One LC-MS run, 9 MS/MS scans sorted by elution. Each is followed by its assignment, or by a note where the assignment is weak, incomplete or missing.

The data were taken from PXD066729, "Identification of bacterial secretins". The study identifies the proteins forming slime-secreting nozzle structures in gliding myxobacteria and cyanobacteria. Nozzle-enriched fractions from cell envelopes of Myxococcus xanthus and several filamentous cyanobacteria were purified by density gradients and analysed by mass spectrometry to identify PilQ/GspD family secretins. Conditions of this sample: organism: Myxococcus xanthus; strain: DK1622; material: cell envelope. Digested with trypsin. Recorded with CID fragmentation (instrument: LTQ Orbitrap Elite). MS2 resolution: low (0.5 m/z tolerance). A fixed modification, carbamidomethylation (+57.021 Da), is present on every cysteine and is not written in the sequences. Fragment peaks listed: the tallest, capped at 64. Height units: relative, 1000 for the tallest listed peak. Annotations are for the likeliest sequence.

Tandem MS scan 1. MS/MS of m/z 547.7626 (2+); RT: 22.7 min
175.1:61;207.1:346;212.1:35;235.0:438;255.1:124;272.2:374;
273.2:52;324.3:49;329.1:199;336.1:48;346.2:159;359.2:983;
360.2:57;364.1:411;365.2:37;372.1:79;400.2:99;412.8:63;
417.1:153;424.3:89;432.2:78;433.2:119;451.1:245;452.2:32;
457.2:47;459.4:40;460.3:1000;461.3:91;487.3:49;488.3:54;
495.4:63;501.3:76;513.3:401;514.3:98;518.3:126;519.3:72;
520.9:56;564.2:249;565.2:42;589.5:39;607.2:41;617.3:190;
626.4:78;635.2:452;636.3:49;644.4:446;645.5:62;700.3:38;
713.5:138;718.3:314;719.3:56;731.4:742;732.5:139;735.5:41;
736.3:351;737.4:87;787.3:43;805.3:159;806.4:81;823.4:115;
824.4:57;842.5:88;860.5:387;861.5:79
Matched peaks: 175.1 y1 +R, 272.2 y2 +P, 359.2 y3 +S, 460.3 y4 +T, 644.4 y6 +LA, 731.4 y7 +S, 860.5 y8 +E, 235.0 b2 +M(+31.99)A, 364.1 b3 +E, 451.1 b4 +S, 564.2 b5 +L, 635.2 b6 +A, 736.3 b7 +T, 823.4 b8 +S, 255.1 y2-NH3, 626.4 y6-H2O, 713.5 y7-H2O, 842.5 y8-H2O, 346.2 b3-H2O, 433.2 b4-H2O, 617.3 b6-H2O, 718.3 b7-H2O, 805.3 b8-H2O, 207.1 a2, 336.1 a3, 607.2 a6, 360.2 y3 M+1, 365.2 b3 M+1, 452.2 b4 M+1, 461.3 y4 M+1, 565.2 b5 M+1, 636.3 b6 M+1, 645.5 y6 M+1, 719.3 b7-H2O M+1, 732.5 y7 M+1, 737.4 b7 M+1, 806.4 b8-H2O M+1, 824.4 b8 M+1, 861.5 y8 M+1
Peptide candidates:
#1 M(+31.99)AESLATSPR	probable
Theoretical neutral mass: 1093.5074 Da; Precursor mass error: +3.0 ppm; Explained intensity: 81%; Protein match: Penicillin-binding protein activator LpoB (MXAN_5684, Q1D0K1); Measured neutral mass: 1093.511 Da; Order not shown by the fragments: M1-A2

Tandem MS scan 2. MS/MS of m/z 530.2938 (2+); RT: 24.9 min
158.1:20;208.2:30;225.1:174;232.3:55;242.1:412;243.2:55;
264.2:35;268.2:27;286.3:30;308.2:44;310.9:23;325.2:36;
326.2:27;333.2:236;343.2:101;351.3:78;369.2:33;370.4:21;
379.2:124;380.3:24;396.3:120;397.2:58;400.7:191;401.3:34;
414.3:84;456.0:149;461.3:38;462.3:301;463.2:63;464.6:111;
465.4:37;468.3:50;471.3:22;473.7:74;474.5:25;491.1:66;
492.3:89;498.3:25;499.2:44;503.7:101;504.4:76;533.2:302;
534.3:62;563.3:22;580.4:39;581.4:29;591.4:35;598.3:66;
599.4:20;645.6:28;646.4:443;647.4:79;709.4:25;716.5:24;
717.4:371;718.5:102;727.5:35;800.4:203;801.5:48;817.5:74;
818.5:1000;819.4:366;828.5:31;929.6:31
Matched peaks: 232.3 y2 +GR, 333.2 y3 +T, 462.3 y4 +Q(+0.98), 533.2 y5 +A, 646.4 y6 +L, 717.4 y7 +A, 818.5 y8 +T, 242.1 b2 +IQ, 343.2 b3 +T, 414.3 b4 +A, 598.3 b6 +LA, 727.5 b7 +Q(+0.98), 828.5 b8 +T, 158.1 y1-NH3, 400.7 y8-H2O(2+), 225.1 b2-NH3, 325.2 b3-H2O, 396.3 b4-H2O, 580.4 b6-H2O, 709.4 b7-H2O, 800.4 y8-H2O or a8, 463.2 y4 M+1, 534.3 y5 M+1, 599.4 b6 M+1, 647.4 y6 M+1, 718.5 y7 M+1, 819.4 y8 M+1
Peptide candidates:
#1 IQTALAQ(+0.98)TGR	secure
Theoretical neutral mass: 1058.5720 Da; Precursor mass error: +1.0 ppm; Explained intensity: 73%; Protein match: Penicillin-binding protein activator LpoB (MXAN_5684, Q1D0K1); Measured neutral mass: 1058.573 Da; Order not shown by the fragments: I1-Q2, G9-R10

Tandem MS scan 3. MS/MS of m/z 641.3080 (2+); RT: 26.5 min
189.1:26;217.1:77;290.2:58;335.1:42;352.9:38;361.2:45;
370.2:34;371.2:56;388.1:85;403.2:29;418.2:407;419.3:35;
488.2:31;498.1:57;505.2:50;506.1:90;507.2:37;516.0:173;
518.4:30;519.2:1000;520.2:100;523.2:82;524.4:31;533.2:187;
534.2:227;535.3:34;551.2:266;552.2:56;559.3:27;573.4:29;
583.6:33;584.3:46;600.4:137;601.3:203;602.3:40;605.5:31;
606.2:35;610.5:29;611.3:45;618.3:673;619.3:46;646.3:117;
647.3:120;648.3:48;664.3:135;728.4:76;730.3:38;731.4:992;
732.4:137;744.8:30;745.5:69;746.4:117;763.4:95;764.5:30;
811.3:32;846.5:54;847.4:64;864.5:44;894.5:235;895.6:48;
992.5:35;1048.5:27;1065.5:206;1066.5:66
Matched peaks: 290.2 y2 +N(+0.98)R, 361.2 y3 +A, 418.2 y4 +G, 519.2 y5 +T, 618.3 y6 +V, 731.4 y7 +I, 894.5 y8 +Y, 1065.5 y10 +GN, 217.1 b2 +SE, 388.1 b4 +GN, 551.2 b5 +Y, 664.3 b6 +I, 763.4 b7 +V, 864.5 b8 +T, 992.5 b10 +GA, 601.3 y6-NH3, 1048.5 y10-NH3, 370.2 b4-H2O, 371.2 b4-NH3, 533.2 b5-H2O, 534.2 b5-NH3, 646.3 b6-H2O, 647.3 b6-NH3, 746.4 b7-NH3, 847.4 b8-NH3, 189.1 a2, 523.2 a5, 419.3 y4 M+1, 520.2 y5 M+1, 535.3 b5-NH3 M+1, 552.2 b5 M+1, 602.3 y6-NH3 M+1, 619.3 y6 M+1, 648.3 b6-NH3 M+1, 732.4 y7 M+1, 764.5 b7 M+1, 895.6 y8 M+1, 1066.5 y10 M+1
Peptide candidates:
#1 SEGNYIVTGAN(+0.98)R	secure
Theoretical neutral mass: 1280.5997 Da; Precursor mass error: +1.4 ppm; Explained intensity: 83%; Protein match: Uncharacterized protein (MXAN_4860, Q1D2V4); Measured neutral mass: 1280.601 Da; Order not shown by the fragments: S1-E2, G3-N4, N11-R12

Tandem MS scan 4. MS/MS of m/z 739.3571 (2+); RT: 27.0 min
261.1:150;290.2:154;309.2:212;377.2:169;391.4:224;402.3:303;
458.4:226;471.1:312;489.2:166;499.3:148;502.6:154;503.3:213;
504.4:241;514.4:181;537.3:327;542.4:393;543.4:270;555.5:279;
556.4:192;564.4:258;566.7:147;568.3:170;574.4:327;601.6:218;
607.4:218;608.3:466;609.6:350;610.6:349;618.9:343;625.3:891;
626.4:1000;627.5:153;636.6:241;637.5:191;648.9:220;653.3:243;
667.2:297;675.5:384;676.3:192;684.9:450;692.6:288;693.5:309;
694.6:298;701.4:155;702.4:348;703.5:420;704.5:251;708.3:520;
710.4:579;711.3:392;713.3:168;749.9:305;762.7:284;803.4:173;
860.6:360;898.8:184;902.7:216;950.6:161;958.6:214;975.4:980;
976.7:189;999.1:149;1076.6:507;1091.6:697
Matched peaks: 574.4 y5, 702.4 y6 +Q, 803.4 y7 +T, 860.6 y8 +G, 1076.6 y10 +TN(+0.98), 618.9 y11(2+) +C, 402.3 y3 or b4, 503.3 y4 or b5, 675.5 b7 or y12(2+), 958.6 y9-NH3 or b10-NH3, 975.4 y9 or b10
Peptide candidates:
#1 AGLCTN(+0.98)GTQATNLR	secure
Theoretical neutral mass: 1476.6991 Da; Precursor mass error: +0.4 ppm; Explained intensity: 21%; Protein match: Lipoprotein (MXAN_0976, Q1DDN6); Measured neutral mass: 1476.700 Da; Order not shown by the fragments: A1-L3, T5-N6, A10-R14

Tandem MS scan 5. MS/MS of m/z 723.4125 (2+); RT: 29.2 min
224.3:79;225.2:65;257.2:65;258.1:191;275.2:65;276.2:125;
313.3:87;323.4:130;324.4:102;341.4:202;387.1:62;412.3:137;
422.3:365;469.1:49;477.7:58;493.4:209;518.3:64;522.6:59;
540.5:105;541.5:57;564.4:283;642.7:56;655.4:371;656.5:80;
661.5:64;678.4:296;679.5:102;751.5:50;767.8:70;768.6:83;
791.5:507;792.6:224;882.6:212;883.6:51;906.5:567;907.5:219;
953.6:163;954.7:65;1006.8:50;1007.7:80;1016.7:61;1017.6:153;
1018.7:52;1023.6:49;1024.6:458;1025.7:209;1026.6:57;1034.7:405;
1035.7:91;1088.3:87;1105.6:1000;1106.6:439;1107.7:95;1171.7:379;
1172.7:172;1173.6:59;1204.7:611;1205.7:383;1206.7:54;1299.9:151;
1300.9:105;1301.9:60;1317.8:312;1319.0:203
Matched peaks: 275.2 y2 +QK, 422.3 y3 +F, 493.4 y4 +A, 564.4 y5 +A, 678.4 y6 +N, 791.5 y7 +L, 906.5 y8 +N(+0.98), 1034.7 y9 +Q, 1105.6 y10 +A, 1204.7 y11 +V, 1317.8 y12 +L, 341.4 b3 +KLV, 412.3 b4 +A, 540.5 b5 +Q, 655.4 b6 +N(+0.98), 768.6 b7 +L, 882.6 b8 +N, 953.6 b9 +A, 1024.6 b10 +A, 1171.7 b11 +F, 1299.9 b12 +Q, 257.2 y2-H2O, 258.1 y2-NH3, 661.5 y6-NH3, 1017.6 y9-NH3, 224.3 b2-H2O, 323.4 b3-H2O, 751.5 b7-NH3, 1007.7 b10-NH3, 313.3 a3, 656.5 b6 M+1, 679.5 y6 M+1, 792.6 y7 M+1, 883.6 b8 M+1, 907.5 y8 M+1, 954.7 b9 M+1, 1018.7 y9-NH3 M+1, 1025.7 b10 M+1, 1035.7 y9 M+1, 1106.6 y10 M+1, 1172.7 b11 M+1, 1205.7 y11 M+1, 1300.9 b12 M+1, 1319.0 y12 M+1
Peptide candidates:
#1 KLVAQN(+0.98)LNAAFQK	secure
Theoretical neutral mass: 1444.8038 Da; Precursor mass error: +4.6 ppm; Explained intensity: 88%; Protein match: Protein transporter, outer bacterial membrane secretin (Secretin) family (MXAN_3106, Q1D7R4); Measured neutral mass: 1444.810 Da; Order not shown by the fragments: none

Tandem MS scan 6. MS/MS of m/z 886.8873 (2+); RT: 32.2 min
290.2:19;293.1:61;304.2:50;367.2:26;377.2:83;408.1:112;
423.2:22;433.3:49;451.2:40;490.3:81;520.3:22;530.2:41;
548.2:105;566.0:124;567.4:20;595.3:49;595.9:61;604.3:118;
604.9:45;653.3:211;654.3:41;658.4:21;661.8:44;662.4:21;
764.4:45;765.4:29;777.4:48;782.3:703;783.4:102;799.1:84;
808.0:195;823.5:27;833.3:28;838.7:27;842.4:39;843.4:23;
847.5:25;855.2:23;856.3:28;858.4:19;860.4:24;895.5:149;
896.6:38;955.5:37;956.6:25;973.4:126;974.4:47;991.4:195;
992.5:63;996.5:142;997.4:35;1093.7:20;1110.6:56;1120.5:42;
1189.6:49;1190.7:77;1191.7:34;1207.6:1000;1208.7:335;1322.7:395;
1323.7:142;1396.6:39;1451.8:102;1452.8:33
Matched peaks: 290.2 y2 +DR, 377.2 y3 +S, 490.3 y4 +L, 653.3 y5 +M(+31.99), 782.3 y6 +E, 895.5 y7 +I, 996.5 y8 +T, 1110.6 y9 +N, 1207.6 y10 +P, 604.3 y10(2+), 1322.7 y11 +D, 661.8 y11(2+), 1451.8 y12 +E, 808.0 y13(2+) +Y, 451.2 b4, 777.4 b7 +DPN, 991.4 b9 +TI, 1120.5 b10 +E, 1396.6 b12 +M(+31.99)L, 764.4 y6-H2O, 1189.6 y10-H2O, 1190.7 y10-NH3, 799.1 y13-H2O(2+), 304.2 b3-H2O, 433.3 b4-H2O, 548.2 b5-H2O, 860.4 b8-H2O, 973.4 b9-H2O, 423.2 a4, 654.3 y5 M+1, 783.4 y6 M+1, 896.6 y7 M+1, 992.5 b9 M+1, 997.4 y8 M+1, 1191.7 y10-NH3 M+1, 1208.7 y10 M+1, 1323.7 y11 M+1, 1452.8 y12 M+1
Peptide candidates:
#1 GTYEDPNTIEM(+31.99)LSDR	probable
Theoretical neutral mass: 1771.7571 Da; Precursor mass error: +1.7 ppm; Explained intensity: 84%; Protein match: Penicillin-binding protein activator LpoB (MXAN_5684, Q1D0K1); Measured neutral mass: 1771.760 Da; Order not shown by the fragments: G1-T2, D14-R15

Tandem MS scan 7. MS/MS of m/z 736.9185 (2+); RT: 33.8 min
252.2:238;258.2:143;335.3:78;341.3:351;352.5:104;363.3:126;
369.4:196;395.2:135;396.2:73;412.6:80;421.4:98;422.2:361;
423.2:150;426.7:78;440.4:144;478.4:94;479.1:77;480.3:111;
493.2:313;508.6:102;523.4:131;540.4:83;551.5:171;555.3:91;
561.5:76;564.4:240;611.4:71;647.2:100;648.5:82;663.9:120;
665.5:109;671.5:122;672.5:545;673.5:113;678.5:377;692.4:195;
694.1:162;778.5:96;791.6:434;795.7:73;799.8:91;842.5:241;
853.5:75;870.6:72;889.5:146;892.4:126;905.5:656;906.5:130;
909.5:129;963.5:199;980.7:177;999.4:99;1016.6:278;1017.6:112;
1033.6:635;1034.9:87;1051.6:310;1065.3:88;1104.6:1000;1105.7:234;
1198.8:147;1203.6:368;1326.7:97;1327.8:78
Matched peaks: 422.2 y3 +FQK, 493.2 y4 +A, 564.4 y5 +A, 678.5 y6 +N, 791.6 y7 +L, 905.5 y8 +N, 1033.6 y9 +Q, 1104.6 y10 +A, 1203.6 y11 +V, 369.4 b3 +(+27.99)-KLV, 440.4 b4 +A, 795.7 b7 +QNL, 909.5 b8 +N, 980.7 b9 +A, 1051.6 b10 +A, 1198.8 b11 +F, 1326.7 b12 +Q, 258.2 y2-NH3, 1016.6 y9-NH3, 252.2 b2-H2O, 551.5 b5-NH3, 665.5 b6-NH3, 778.5 b7-NH3, 892.4 b8-NH3, 963.5 b9-NH3, 341.3 a3, 540.4 a5, 906.5 y8 M+1, 1017.6 y9-NH3 M+1, 1105.7 y10 M+1, 1327.8 b12 M+1
Peptide candidates:
#1 (+27.99)-KLVAQNLNAAFQK	favoured
#2 K(+27.99)LVAQNLNAAFQK	outside chance
Protein match: Protein transporter, outer bacterial membrane secretin (Secretin) family (MXAN_3106, Q1D7R4); Measured neutral mass: 1471.822 Da

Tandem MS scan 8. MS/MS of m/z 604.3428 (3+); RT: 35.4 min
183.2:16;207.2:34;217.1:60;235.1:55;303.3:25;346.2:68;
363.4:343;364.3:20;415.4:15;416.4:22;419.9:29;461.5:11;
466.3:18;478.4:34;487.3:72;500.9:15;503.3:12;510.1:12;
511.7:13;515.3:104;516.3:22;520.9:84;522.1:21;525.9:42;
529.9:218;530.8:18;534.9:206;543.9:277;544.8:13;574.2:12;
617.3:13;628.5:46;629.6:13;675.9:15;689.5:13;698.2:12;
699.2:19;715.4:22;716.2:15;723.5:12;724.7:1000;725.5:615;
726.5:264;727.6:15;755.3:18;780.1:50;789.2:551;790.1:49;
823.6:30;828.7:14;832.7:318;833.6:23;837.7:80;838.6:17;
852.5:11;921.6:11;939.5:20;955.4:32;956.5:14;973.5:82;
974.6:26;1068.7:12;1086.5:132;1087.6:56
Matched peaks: 303.3 y3 +VGK, 416.4 y4 +L, 515.3 y5 +V, 628.5 y6 +I, 725.5 y7 +P, 363.4 y7(2+), 419.9 y8(2+) +L, 724.7 y14(2+), 789.2 y15(2+) +Q(+0.98), 832.7 y16(2+) +S, 235.1 b2 +FS, 973.5 b9, 487.3 b9(2+), 1086.5 b10 +L, 543.9 b10(2+), 780.1 y15-H2O(2+), 823.6 y16-H2O(2+), 217.1 b2-H2O, 346.2 b3-H2O, 955.4 b9-H2O, 478.4 b9-H2O(2+), 534.9 b10-H2O(2+), 207.2 a2, 516.3 y5 M+1, 629.6 y6 M+1, 726.5 y7 M+1, 974.6 b9 M+1, 1087.6 b10 M+1
Peptide candidates:
#1 FSQ(+0.98)PRPDGSLPIVLVGK	secure
Theoretical neutral mass: 1809.9989 Da; Precursor mass error: +4.2 ppm; Explained intensity: 83%; Protein match: Penicillin-binding protein activator LpoB (MXAN_5684, Q1D0K1); Measured neutral mass: 1810.007 Da; Order not shown by the fragments: P4-S9, V15-K17

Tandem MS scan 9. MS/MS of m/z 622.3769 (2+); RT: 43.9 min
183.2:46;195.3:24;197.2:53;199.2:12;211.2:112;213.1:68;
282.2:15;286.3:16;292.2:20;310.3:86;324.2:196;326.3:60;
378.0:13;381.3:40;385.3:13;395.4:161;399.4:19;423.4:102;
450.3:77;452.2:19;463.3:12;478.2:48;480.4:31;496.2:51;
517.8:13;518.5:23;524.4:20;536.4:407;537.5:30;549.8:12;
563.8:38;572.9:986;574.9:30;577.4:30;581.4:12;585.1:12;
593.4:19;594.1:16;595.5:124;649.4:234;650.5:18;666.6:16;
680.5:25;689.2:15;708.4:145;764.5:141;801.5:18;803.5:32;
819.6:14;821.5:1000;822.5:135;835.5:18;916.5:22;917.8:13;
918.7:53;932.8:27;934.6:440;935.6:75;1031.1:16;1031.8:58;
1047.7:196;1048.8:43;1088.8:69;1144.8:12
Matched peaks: 213.1 y2 +GH, 326.3 y3 +L, 536.4 y5 +PL, 649.4 y6 +I, 764.5 y7 +D, 821.5 y8 +G, 934.6 y9 +L, 1047.7 y10 +L, 572.9 y11(2+) +P, 197.2 b2 +VP, 310.3 b3 +L, 423.4 b4 +L, 480.4 b5 +G, 595.5 b6 +D, 708.4 b7 +I, 918.7 b9 +PL, 1031.8 b10 +L, 1088.8 b11 +G, 195.3 y2-H2O, 518.5 y5-H2O, 803.5 y8-H2O, 916.5 y9-H2O, 577.4 b6-H2O, 395.4 a4, 680.5 a7, 537.5 y5 M+1, 650.5 y6 M+1, 822.5 y8 M+1, 935.6 y9 M+1, 1048.8 y10 M+1
Peptide candidates:
#1 VPLLGDIPLLGH	secure
Theoretical neutral mass: 1242.7336 Da; Precursor mass error: +4.5 ppm; Explained intensity: 83%; Protein match: General secretion pathway protein D (gspD, Q1D9E0); Measured neutral mass: 1242.739 Da; Order not shown by the fragments: P8-L9